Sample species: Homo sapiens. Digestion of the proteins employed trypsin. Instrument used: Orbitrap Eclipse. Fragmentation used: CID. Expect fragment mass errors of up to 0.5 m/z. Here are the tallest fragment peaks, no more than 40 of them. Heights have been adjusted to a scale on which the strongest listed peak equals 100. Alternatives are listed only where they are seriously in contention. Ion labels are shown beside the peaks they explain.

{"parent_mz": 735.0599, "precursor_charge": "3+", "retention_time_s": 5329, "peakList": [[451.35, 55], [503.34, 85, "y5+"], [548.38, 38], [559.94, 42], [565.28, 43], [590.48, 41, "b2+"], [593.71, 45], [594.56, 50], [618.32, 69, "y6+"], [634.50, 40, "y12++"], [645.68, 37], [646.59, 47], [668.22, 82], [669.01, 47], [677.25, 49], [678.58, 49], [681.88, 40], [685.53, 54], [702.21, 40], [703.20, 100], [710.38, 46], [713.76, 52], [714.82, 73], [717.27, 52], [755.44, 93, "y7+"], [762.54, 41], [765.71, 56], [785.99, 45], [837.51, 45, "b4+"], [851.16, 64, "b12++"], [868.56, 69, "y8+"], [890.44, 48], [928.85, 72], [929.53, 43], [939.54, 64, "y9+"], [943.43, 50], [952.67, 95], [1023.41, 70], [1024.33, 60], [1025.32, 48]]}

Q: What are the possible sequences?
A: [TMTpro]-WVSC[Carbamidomethyl]VSLQALHDALSGR [very strong, 99%]